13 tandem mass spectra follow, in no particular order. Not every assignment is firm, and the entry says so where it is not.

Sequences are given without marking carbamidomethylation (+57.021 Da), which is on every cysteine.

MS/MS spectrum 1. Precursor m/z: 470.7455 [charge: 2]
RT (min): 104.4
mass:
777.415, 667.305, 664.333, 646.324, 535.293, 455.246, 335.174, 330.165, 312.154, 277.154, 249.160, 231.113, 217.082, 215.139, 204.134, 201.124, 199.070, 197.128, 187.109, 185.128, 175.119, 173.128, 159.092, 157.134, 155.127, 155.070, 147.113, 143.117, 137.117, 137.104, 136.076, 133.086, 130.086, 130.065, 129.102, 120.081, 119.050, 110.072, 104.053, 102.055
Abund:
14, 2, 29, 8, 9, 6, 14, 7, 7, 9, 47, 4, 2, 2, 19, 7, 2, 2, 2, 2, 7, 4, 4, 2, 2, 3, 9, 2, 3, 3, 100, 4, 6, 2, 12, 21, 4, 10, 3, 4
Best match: YLESLMGK
How sure: high
Modified residues: none
Precursor error: +3.1 ppm
Bond coverage: 6 of 7
Neutral mass: 939.476 Da
Order not shown by the fragments: S4-L5
Ion assignments:
136.076: imm(Y)
249.160: a2
664.333: y6
204.134: y2
335.174: y3
777.415: y7
129.102: y1-H2O
535.293: y5
147.113: y1
277.154: b2
646.324: y6-H2O
330.165: int LES
312.154: int LES-H2O
201.124: int SL
130.086: y1-NH3
102.055: imm(E)
173.128: int SL-CO
104.053: imm(M)
187.109: y2-NH3
199.070: int ES-H2O
217.082: int ES

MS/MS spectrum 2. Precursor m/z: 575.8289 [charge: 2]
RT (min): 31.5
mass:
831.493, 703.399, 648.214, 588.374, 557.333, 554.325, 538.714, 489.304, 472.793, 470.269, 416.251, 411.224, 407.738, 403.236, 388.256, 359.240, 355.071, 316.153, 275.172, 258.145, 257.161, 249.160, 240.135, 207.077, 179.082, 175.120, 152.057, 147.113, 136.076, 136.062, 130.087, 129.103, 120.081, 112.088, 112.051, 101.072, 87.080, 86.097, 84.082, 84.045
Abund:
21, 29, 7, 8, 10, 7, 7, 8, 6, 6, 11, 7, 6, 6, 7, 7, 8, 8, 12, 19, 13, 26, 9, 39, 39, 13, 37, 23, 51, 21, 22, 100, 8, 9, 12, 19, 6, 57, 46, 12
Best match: [Carbamyl]-YLKDVTLQK
How sure: high
Modified residues: carbamylation on the N-terminus
Precursor error: +3.4 ppm
Bond coverage: 8 of 8
Neutral mass: 1149.643 Da
Order not shown by the fragments: none
Ion assignments:
129.103: y1-H2O
86.097: imm(L/I)
136.076: imm(Y)
84.082: imm(K-NH3)
179.082: a1
207.077: b1
703.399: y6
147.113: y1
130.087: y1-NH3
831.493: y7
258.145: y2-NH3
101.072: imm(Q)
257.161: y2-H2O
84.045: imm(Q-NH3)
275.172: y2
416.251: y7^2
588.374: y5
489.304: y4
316.153: int DVT
388.256: y3
407.738: y7-NH3^2
472.793: y8^2

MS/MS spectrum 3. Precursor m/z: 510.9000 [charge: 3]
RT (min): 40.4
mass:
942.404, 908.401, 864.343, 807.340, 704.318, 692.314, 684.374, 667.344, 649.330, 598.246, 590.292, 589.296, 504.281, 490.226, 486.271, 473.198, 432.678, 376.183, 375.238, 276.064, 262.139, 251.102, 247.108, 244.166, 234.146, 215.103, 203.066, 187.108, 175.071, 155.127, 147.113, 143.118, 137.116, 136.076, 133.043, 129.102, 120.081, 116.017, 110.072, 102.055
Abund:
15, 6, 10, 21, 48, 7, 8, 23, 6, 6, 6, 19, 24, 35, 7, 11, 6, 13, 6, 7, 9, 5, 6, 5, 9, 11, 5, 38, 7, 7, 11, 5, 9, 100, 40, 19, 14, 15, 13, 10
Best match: KFVEYCDVNNDK
How sure: high
Modified residues: only the fixed ones
Precursor error: -2.5 ppm
Bond coverage: 9 of 11
Neutral mass: 1529.678 Da
Order not shown by the fragments: K1-V3
Ion assignments:
136.076: imm(Y)
704.318: y6
133.043: imm(C(cam))
187.108: int DV-CO
490.226: y4
504.281: b4
667.344: b5
129.102: y1-H2O
589.296: y5
942.404: b7
120.081: imm(F)
376.183: y3
147.113: y1
473.198: y4-NH3
215.103: int DV
864.343: y7
102.055: imm(E)
262.139: y2
276.064: int CD
486.271: b4-H2O
432.678: y7^2
649.330: b5-H2O
375.238: b3

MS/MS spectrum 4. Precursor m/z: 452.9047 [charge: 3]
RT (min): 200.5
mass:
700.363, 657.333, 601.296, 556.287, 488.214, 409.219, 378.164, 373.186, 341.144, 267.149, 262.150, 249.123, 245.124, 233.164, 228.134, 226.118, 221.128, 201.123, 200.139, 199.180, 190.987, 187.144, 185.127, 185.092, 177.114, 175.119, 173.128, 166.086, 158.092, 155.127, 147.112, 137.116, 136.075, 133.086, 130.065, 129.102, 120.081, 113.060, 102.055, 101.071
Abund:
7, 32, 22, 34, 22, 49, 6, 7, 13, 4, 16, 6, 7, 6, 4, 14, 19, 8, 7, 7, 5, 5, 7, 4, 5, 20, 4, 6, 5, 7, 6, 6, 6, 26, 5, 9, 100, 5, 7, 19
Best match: DPQFLVTFFSR
How sure: high
Modified residues: none
Precursor error: +3.6 ppm
Bond coverage: 8 of 10
Neutral mass: 1355.692 Da
Order not shown by the fragments: D1-Q3
Ion assignments:
120.081: imm(F)
409.219: y3
556.287: y4
657.333: y5
488.214: b4
601.296: b5
175.119: y1
221.128: int TF-CO
101.071: imm(Q)
262.150: y2
226.118: int PQ
341.144: b3
201.123: int VT
700.363: b6
245.124: y2-NH3
373.186: int PQF
249.123: int TF
158.092: y1-NH3
185.092: a2
173.128: int VT-CO

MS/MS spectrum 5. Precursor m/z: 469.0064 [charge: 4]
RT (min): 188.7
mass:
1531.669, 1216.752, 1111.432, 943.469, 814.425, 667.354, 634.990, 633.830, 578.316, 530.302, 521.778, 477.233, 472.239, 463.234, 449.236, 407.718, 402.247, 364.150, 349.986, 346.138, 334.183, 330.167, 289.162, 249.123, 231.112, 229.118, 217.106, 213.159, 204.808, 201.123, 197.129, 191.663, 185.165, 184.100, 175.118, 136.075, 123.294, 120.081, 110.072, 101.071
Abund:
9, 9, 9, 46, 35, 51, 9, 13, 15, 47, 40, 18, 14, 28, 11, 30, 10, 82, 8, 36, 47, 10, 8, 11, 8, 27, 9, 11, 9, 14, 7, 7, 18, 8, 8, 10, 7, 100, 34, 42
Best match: FTDLLQLVEFHQLNR
How sure: high
Modified residues: none
Precursor error: +3.8 ppm
Bond coverage: 12 of 14
Neutral mass: 1871.996 Da
Order not shown by the fragments: F1-T2, L5-Q6
Ion assignments:
120.081: imm(F)
364.150: b3
667.354: y5
530.302: y4
334.183: y5^2
943.469: y7
101.071: imm(Q)
521.778: y8^2
346.138: b3-H2O
814.425: y6
110.072: imm(H)
407.718: y6^2
463.234: y7-H2O^2
229.118: int DL
477.233: b4
185.165: int LV-CO
578.316: y9^2
472.239: y7^2
201.123: int DL-CO
633.830: y10-NH3^2
213.159: int LV
449.236: a4
249.123: b2
402.247: y3
330.167: int TDL
289.162: y2
231.112: b2-H2O
175.118: y1

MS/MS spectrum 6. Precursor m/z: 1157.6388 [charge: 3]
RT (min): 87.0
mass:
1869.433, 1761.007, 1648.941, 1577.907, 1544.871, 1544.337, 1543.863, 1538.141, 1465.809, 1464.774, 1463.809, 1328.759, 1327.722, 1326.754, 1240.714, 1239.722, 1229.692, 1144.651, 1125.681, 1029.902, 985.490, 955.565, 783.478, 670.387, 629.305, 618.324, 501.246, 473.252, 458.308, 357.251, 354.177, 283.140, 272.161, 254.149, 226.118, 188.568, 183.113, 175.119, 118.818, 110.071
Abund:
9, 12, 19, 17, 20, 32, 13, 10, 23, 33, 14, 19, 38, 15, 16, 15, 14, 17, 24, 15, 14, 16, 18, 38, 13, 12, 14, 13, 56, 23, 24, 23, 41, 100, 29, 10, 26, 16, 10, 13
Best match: LSALPQGAFQGLGELQ[Deamidated]VLALHSNGLTALPDGLLR
How sure: low
Other candidates: LSALPQGAFQGLGELQVLALHSN[Deamidated]GLTALPDGLLR - low
Neutral mass: 3469.895 Da
Ion assignments, assuming the first:
254.149: b3-H2O
458.308: y4
272.161: b3
670.387: y6
1464.774: b15-H2O
183.113: b2-H2O
1125.681: y11
354.177: int PQGA
283.140: int PQG
1465.809: b15-NH3
1648.941: b33^2
783.478: y7
1144.651: y22^2
1240.714: y12 iso1
175.119: y1
955.565: y9
1239.722: y12
1326.754: y13
501.246: int PQGAF
1229.692: y24^2
1463.809: y14
1543.863: y30^2
110.071: imm(H)
629.305: int PQGAFQ
1761.007: y17

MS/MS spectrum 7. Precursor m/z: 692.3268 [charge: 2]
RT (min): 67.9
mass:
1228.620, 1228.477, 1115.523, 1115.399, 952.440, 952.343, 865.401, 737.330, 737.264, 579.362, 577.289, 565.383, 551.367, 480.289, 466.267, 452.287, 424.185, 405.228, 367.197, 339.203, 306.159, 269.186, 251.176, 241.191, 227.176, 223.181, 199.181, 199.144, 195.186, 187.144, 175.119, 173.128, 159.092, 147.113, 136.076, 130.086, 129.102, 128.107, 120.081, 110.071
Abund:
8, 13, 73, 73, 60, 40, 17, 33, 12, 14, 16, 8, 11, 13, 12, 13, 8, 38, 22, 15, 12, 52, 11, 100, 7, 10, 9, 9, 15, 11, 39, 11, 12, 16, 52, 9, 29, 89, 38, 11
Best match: [Acetyl]-ILYSQCGDVMR
How sure: fairly high
Modified residues: acetylation on the N-terminus
Precursor error: +4.9 ppm
Bond coverage: 4 of 10
Neutral mass: 1382.639 Da
Order not shown by the fragments: I1-L2, Y3-D8
Ion assignments:
241.191: a2
128.107: a1
269.186: b2
136.076: imm(Y)
175.119: y1
405.228: y3
306.159: y2
251.176: b2-H2O
424.185: y7-H2O^2

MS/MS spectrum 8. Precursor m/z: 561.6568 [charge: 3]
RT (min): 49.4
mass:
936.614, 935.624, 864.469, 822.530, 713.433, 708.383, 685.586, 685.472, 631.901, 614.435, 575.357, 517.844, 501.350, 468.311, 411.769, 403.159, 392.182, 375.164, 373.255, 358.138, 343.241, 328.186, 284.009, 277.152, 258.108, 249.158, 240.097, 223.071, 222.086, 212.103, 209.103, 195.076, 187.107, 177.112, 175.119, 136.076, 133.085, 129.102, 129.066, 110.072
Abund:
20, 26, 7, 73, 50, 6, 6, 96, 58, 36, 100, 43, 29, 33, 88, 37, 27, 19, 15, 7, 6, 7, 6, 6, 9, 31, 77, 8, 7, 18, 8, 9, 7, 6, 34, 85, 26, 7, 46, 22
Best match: EQYLDVLHALKVVR
How sure: high
Modified residues: none
Precursor error: -1.8 ppm
Bond coverage: 11 of 13
Neutral mass: 1681.949 Da
Order not shown by the fragments: E1-Q2
Ion assignments:
575.357: y10^2
685.472: y6
411.769: y7^2
136.076: imm(Y)
240.097: b2-H2O
822.530: y7
631.901: y11^2
713.433: y12^2
517.844: y9^2
403.159: b3-H2O
614.435: y5
175.119: y1
468.311: y8^2
249.158: int YL-CO
501.350: y4
392.182: int YLD
110.072: imm(H)
373.255: y3
258.108: b2
209.103: int HA
328.186: int LDV
277.152: int YL
343.241: y6^2

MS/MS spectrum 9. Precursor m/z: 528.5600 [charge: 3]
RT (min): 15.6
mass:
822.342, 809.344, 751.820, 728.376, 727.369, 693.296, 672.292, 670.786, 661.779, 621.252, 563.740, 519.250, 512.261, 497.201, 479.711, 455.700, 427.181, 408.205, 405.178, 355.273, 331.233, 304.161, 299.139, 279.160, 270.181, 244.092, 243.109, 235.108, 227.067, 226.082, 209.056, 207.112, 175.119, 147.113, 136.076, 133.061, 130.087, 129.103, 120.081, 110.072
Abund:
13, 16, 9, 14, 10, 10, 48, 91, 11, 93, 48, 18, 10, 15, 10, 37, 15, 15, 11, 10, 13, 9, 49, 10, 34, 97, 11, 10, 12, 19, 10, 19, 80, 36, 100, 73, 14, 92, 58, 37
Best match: NQVDSETHCHAER isolated at M+1
How sure: medium
Other candidates: N[Deamidated]QVDSETHCHAER - very low
Neutral mass: 1582.658 Da (M+1 peak)
Ion assignments, assuming the first:
621.252: y10^2
670.786: y11^2
175.119: y1
672.292: y5
563.740: y9^2
110.072: imm(H)
455.700: y7^2
226.082: b2-NH3
809.344: y6
405.178: y6^2
661.779: y11-H2O^2
243.109: b2
512.261: y4
304.161: y2

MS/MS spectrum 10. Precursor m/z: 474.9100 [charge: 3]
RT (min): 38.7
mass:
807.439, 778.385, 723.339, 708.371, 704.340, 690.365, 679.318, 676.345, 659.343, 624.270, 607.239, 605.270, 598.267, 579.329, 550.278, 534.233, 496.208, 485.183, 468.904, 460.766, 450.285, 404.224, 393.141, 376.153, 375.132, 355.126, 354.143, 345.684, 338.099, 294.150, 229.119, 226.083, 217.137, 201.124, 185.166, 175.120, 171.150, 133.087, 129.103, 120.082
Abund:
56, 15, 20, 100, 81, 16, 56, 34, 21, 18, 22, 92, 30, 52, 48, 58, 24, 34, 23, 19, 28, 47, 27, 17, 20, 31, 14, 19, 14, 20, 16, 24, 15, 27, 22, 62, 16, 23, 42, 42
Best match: QNEMIVEEFKR
How sure: high
Modified residues: none
Precursor error: +7.6 ppm
Bond coverage: 6 of 10
Neutral mass: 1421.708 Da
Order not shown by the fragments: Q1-M4, F9-K10
Ion assignments:
708.371: y5
175.120: y1
807.439: y6
579.329: y4
404.224: y6^2
120.082: imm(F)
485.183: b4-H2O
355.126: b3-NH3
598.267: b5-H2O
450.285: y3
201.124: int VE-CO
226.083: b2-NH3
468.904: p-H2O^3
460.766: y7^2
345.684: y5-H2O^2
229.119: int VE
690.365: y5-H2O
354.143: b3-H2O

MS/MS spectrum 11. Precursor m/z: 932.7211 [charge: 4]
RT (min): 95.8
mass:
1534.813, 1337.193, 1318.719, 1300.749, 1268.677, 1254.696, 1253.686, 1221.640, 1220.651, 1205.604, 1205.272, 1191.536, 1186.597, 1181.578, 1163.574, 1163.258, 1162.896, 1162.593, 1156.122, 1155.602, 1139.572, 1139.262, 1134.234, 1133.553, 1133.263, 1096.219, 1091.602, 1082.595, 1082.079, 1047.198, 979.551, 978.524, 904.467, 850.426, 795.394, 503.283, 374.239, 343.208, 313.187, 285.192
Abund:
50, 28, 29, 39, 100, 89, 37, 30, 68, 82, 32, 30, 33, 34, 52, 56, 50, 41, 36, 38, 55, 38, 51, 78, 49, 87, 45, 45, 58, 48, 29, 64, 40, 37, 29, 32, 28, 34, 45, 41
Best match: IGAAQFSDTYHPEFPLGTFIGEKEISFQIENIK isolated at M+1
How sure: fairly high
Modified residues: none
Bond coverage: 15 of 32
Neutral mass: 3726.855 Da (M+1 peak)
Order not shown by the fragments: G2-A3, S7-Y10, P12-E13, P15-I20, G21-K23, S26-I29, N31-K33
Ion assignments:
1268.677: y22^2
1096.219: y28^3
1205.604: y32^3 iso1
1220.651: y10
978.524: y8
1082.079: y19^2
1534.813: y13
1047.198: y27^3
1091.602: y9
313.187: b4
285.192: a4
1162.593: y30^3
1155.602: y20^2
1181.578: b22-NH3^2
1205.272: y32^3
503.283: y4
1191.536: b11
1337.193: y23^2
374.239: y3

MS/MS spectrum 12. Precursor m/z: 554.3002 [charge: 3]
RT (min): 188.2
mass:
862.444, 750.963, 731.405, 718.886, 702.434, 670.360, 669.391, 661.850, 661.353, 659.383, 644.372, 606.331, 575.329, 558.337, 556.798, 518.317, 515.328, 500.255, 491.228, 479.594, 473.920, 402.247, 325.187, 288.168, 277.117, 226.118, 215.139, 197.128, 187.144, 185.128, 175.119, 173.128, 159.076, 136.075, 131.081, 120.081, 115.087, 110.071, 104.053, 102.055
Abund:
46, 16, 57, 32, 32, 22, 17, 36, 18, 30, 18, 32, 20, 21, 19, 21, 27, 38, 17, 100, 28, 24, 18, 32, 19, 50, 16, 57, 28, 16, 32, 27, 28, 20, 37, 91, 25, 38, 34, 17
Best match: [Gln->pyro-Glu]-QLPQVLHMSELLNR
How sure: high
Modified residues: cyclisation to pyroglutamate on the N-terminus
Precursor error: +1.3 ppm
Bond coverage: 11 of 13
Neutral mass: 1659.879 Da
Order not shown by the fragments: Q1-L2, L12-N13
Ion assignments:
479.594: y12^3
197.128: a2
731.405: y6
226.118: int PQ
862.444: y7
110.071: imm(H)
500.255: y8^2
661.850: y11-NH3^2
104.053: imm(M)
718.886: y12^2
606.331: y10^2
175.119: y1
515.328: y4
402.247: y3
670.360: y11^2
575.329: int PQVLH
556.798: y9^2
644.372: y5
325.187: int PQV
661.353: y11-H2O^2
102.055: imm(E)

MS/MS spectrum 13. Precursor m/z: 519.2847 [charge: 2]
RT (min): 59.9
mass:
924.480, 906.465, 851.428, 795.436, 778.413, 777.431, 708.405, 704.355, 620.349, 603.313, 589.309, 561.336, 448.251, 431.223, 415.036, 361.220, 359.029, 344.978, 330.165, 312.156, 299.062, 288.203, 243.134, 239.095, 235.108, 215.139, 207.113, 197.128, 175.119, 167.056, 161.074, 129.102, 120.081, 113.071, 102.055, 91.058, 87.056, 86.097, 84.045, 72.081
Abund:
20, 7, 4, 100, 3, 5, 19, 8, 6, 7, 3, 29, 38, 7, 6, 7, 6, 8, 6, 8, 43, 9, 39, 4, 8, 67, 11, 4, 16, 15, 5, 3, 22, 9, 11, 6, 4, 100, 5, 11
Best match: LESFISSVR
How sure: high
Modified residues: none
Precursor error: -0.4 ppm
Bond coverage: 7 of 8
Neutral mass: 1036.555 Da
Order not shown by the fragments: S7-V8
Ion assignments:
795.436: y7
86.097: imm(L/I)
215.139: a2
243.134: b2
448.251: y4
561.336: y5
120.081: imm(F)
924.480: y8
708.405: y6
175.119: y1
102.055: imm(E)
72.081: imm(V)
207.113: int SF-CO
235.108: int SF
312.156: b3-H2O
906.465: y8-H2O
431.223: y4-NH3
361.220: y3
330.165: b3
777.431: y7-H2O
84.045: imm(E-H2O)
778.413: y7-NH3

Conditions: The sample was taken from Homo sapiens. The protease used was trypsin. MS2 fragmentation method: HCD.